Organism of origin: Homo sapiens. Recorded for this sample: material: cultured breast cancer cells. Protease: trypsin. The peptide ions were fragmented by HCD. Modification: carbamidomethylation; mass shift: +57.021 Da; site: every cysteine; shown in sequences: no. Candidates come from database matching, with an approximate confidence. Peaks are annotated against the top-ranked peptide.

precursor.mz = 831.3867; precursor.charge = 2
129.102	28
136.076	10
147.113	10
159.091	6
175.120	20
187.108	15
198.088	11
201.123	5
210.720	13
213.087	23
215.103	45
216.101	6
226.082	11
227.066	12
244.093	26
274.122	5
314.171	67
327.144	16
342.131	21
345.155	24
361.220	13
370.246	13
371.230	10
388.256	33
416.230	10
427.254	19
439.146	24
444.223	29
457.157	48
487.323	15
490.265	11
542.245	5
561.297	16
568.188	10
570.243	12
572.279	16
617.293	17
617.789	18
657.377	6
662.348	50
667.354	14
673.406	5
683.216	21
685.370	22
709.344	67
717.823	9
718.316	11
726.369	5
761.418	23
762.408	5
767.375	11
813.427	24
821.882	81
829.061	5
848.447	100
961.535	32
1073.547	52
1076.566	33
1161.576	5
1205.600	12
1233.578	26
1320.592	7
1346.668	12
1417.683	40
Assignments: 175.120 = y1 | 187.108 = int. SV | 201.123 = int. IS | 213.087 = int. DP | 216.101 = a2 | 226.082 = b2-18 | 227.066 = b2-17 | 244.093 = b2 | 342.131 = int. PDE | 361.220 = y3 | 439.146 = b4-17 | 457.157 = int. DPDE | 490.265 = y4 | 561.297 = y5 | 568.188 = b5-17 | 570.243 = int. PDEDI | 662.348 = y6 | 683.216 = b6-17 | 709.344 = y13^2 | 761.418 = y7 | 821.882 = precursor-18^2 | 848.447 = y8 | 961.535 = y9 | 1076.566 = y10 | 1205.600 = y11 | 1417.683 = y13
Proposed peptides:
* QDPDEDISVTAESVR selected as M+1	0.90
Modifications: none; Chemical formula: C67H109N19O30; Bond coverage: 11 of 14; From protein: Mitogen-activated protein kinase kinase kinase 11 (MAP3K11, Q16584); Residues the ladder does not order: Q1-D2, P3-D4, S13-V14